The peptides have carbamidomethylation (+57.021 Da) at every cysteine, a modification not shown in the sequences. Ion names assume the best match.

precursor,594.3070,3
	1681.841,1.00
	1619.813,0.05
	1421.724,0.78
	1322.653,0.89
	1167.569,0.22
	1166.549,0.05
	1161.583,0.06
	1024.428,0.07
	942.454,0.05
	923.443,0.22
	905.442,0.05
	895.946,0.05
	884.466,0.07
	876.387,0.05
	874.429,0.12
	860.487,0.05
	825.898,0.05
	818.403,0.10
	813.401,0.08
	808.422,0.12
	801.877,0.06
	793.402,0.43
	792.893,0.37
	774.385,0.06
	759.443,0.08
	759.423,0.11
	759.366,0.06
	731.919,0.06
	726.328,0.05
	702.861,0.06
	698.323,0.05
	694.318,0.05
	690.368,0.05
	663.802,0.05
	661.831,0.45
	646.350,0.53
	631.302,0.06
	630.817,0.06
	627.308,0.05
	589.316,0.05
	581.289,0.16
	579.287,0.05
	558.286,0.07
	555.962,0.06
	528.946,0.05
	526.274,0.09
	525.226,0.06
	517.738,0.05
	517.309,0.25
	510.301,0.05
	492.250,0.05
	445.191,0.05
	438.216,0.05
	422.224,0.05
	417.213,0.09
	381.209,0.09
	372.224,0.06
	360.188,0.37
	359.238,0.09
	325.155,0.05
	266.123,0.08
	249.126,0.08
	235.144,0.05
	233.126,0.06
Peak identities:
m/z 381.21: y3 +FSK
m/z 581.29: y5 +AE
m/z 808.42: y7 +NL
m/z 923.44: y8 +D
m/z 526.27: y9^2 +K
m/z 1166.55: y10 +D
m/z 1322.65: y12 +GV
m/z 661.83: y12^2
m/z 1421.72: y13 +V
m/z 792.89: y14^2 +Y
m/z 1681.84: y15 +P
m/z 360.19: b3 +VPY
m/z 774.39: b14^2
m/z 492.25: y4-H2O
m/z 905.44: y8-H2O
m/z 702.86: y13-NH3^2
m/z 417.21: internal PYVG
m/z 631.30: internal PYVGVD
Call: VPYVGVDKDNLAEFSK (prob. 99%)
Modified residues: none
Chemical formula: C81H125N19O26
Calculated mass: 1779.9043 Da
Precursor mass error: -2.9 ppm
Intensity explained: 55%
Backbone bonds with an ion: 11 of 15
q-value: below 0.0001
Protein's organism: Escherichia coli
Order not fixed by the main ion series: G5-V6, N10-L11, A12-E13, S15-K16

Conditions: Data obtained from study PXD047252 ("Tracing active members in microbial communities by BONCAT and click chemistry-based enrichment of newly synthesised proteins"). The study covers Saccharomyces cerevisiae and Escherichia coli str. K-12 substr. W3110. The study develops a workflow to enrich newly synthesised proteins labelled by BONCAT (azidohomoalanine) using click chemistry and streptavidin affinity capture for metaproteomics. It was tested on a mixture of AHA-labelled E. coli shifted from glucose to lactose and unlabelled yeast. It was then applied to a laboratory biogas reactor community shifted from glucose to ethanol. Sample details: extract: newly synthesised protein eluate (amino acid-blocked streptavidin beads). The protease used was trypsin. Which instrument? Bruker Daltonics timsTOF series.